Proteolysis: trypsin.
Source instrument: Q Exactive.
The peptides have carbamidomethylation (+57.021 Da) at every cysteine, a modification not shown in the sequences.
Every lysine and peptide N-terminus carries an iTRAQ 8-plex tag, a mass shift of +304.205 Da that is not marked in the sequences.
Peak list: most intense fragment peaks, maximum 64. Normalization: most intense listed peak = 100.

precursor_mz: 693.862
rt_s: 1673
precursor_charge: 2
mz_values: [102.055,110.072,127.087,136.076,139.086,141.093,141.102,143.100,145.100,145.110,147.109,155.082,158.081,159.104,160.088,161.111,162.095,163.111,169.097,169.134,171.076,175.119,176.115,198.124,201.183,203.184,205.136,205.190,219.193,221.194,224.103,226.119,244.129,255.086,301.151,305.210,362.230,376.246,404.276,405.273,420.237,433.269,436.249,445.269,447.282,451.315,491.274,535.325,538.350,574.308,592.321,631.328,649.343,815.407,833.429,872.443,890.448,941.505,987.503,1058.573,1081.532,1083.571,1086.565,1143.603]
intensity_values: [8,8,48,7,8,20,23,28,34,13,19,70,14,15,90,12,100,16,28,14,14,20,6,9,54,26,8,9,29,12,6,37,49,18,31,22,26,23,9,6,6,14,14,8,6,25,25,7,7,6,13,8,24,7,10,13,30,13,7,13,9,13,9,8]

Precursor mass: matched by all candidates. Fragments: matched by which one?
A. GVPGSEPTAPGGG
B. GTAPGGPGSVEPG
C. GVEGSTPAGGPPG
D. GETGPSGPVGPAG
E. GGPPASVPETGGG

Best fit: D

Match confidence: 0.99
Fragment annotation: 102.055: immonium E, 226.119: y3-H2O, 244.129: y3, 301.151: y4, 305.210: tag ion, 362.230: b1, 491.274: b2, 574.308: b3-H2O, 592.321: b3, 631.328: b4-H2O, 649.343: b4, 815.407: b6-H2O, 833.429: b6, 872.443: b7-H2O, 890.448: b7, 987.503: b8, 1058.573: a9, 1086.565: b9, 1143.603: b10